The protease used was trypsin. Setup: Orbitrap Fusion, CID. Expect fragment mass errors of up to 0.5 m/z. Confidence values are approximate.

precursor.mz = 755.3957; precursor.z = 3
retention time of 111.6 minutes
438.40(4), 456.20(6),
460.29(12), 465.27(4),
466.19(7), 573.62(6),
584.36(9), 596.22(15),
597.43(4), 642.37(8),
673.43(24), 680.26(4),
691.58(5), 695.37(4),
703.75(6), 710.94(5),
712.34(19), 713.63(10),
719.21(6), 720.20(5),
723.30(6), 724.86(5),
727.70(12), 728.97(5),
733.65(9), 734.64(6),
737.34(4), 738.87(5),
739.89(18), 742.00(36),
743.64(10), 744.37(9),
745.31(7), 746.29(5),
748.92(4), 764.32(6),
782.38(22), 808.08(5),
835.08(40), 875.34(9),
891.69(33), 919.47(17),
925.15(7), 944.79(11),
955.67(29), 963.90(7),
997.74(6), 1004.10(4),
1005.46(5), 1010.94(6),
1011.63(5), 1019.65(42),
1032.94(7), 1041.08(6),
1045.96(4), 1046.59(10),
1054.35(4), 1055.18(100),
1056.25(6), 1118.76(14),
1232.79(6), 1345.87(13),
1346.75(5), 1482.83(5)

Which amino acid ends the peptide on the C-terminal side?
Histidine, H.

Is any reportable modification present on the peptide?
Yes, it has a TMT 6/10/11-plex tag on the N-terminus.

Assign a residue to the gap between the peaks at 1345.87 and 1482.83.
Taking the difference yields 136.96, in agreement with histidine (H), residue mass 137.06.

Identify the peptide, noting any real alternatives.
[TMT6plex]-LIQQYQDNLHWIQQAH
Reliability: firm, 99%
Not ruled out: none found

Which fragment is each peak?
456.20 -> b2, 460.29 -> y7++, 465.27 -> y4-H2O, 466.19 -> y4-NH3, 584.36 -> b3, 596.22 -> y5, 673.43 -> b9++, 712.34 -> b4, 742.00 -> b10++, 764.32 -> y6-H2O, 782.38 -> y6, 835.08 -> b11++, 875.34 -> b5, 891.69 -> b12++, 919.47 -> y7, 955.67 -> b13++, 1019.65 -> b14++, 1055.18 -> b15++, 1118.76 -> b7, 1232.79 -> b8, 1345.87 -> b9, 1346.75 -> b9 M+1, 1482.83 -> b10

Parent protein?
urocanate hydratase (PAPYR_5116, A0ABQ8UQS3), residues 489 to 504.